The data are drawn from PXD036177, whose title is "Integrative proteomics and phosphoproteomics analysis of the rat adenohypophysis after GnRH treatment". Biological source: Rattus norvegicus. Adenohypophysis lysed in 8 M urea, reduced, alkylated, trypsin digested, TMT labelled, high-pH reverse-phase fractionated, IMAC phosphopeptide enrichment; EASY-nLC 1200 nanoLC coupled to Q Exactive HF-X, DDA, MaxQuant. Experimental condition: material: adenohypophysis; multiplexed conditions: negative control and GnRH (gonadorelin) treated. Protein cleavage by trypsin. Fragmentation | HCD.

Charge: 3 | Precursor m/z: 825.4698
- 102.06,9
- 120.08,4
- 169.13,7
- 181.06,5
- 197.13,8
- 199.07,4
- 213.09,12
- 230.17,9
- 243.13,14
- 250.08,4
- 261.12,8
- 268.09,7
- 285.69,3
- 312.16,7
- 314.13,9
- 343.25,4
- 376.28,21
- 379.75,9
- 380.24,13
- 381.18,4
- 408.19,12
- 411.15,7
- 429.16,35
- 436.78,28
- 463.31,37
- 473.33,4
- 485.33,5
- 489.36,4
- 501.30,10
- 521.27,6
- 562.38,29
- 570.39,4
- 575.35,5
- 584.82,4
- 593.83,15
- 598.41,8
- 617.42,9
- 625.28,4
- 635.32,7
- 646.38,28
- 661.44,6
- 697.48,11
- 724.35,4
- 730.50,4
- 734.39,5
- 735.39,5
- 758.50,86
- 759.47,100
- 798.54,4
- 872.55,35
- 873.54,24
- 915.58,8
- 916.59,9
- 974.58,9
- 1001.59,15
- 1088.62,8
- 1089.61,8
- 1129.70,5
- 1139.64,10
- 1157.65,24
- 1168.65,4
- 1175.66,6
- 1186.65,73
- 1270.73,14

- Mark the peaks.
  y1 +K(tmt) at 376.28 | y2 +S at 463.31 | y3 +V at 562.38 | y4 +V at 661.44 | y5 +P at 758.50 | y5(2+) at 379.75 | y7 +TD at 974.58 | y9 +PD at 1186.65 | y9(2+) at 593.83 | b1 +(tmt)-I at 343.25 | b3 +TM at 575.35 | b4 +A at 646.38 | b5 +L at 759.47 | b6 +L at 872.55 | b7 +E at 1001.59 | b8 +S at 1088.62 | b9 +S at 1175.66 | y9-H2O at 1168.65 | y9-H2O(2+) at 584.82 | b9-H2O at 1157.65 | b10-H2O at 1270.73 | PV-CO internal at 169.13 | PV internal at 197.13 | PD internal at 213.09 | LE internal at 243.13 | DPV internal at 312.16 | PDT internal at 314.13 | PDTD internal at 429.16 | PDTDPV internal at 625.28 | immonium E at 102.06 | intact tag at 230.17

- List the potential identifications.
  (tmt)-ITMALLESSLPDTDPVVSK(tmt)
Probability: 99%

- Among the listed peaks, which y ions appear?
  y1, y2, y3, y4, y5, y7 and y9.

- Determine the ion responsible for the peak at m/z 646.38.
  The peak at m/z 646.38 is b4: the first 4 residues (ITMA), charge 1+.

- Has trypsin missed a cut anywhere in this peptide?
  Missed cleavages: none.

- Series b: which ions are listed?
  b1, b3, b4, b5, b6, b7, b8 and b9.